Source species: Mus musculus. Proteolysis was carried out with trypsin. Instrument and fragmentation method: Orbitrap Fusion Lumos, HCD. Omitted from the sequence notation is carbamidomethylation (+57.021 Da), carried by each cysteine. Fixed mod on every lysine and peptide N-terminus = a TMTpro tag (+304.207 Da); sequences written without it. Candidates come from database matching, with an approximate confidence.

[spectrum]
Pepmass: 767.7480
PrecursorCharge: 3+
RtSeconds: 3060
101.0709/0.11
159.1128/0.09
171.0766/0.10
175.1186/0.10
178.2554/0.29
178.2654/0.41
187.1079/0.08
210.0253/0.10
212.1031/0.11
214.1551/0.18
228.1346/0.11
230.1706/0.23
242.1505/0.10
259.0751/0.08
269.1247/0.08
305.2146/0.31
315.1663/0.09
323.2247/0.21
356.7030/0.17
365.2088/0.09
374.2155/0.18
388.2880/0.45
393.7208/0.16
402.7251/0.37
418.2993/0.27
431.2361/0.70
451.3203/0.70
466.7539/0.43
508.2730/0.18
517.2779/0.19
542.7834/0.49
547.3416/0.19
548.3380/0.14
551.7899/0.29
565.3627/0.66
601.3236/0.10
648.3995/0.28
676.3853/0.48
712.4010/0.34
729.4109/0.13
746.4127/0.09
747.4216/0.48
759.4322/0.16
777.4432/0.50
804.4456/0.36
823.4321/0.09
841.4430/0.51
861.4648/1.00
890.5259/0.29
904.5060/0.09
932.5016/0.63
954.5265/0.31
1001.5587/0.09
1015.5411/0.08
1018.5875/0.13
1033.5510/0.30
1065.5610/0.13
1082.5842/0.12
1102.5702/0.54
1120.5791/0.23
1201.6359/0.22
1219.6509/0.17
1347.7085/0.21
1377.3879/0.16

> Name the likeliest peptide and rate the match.
LEEAGGATSVQIEM[+15.9949]NK
ID confidence: 99%

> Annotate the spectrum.
861.4648 b6, 451.3203 y1, 565.3627 y2, 932.5016 b7, 1102.5702 b9-H2O, 841.4430 y4, 777.4432 y4-CH4SO, 747.4216 b4, 676.3853 b3, 804.4456 b5, 712.4010 y3, 305.2146 tag ion, 954.5265 y5, 1033.5510 b8, 890.5259 y5-CH4SO, 648.3995 y3-CH4SO, 418.2993 b1, 1120.5791 b9, 1201.6359 b10-H2O, 1347.7085 b11, 547.3416 b2, 214.1551 int. QI-CO, 356.7030 y3++, 1219.6509 b10, 548.3380 y2-NH3, 729.4109 b4-H2O, 1018.5875 y6-CH4SO, 1065.5610 y6-NH3, 1082.5842 y6, 101.0709 imm. Q, 228.1346 int. VQ, 242.1505 int. QI, 159.1128 int. SV-CO, 904.5060 a7, 315.1663 int. SVQ, 823.4321 y4-H2O, 746.4127 p-CH4SO+++, 187.1079 int. SV, 1015.5411 b8-H2O

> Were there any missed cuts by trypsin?
There are none.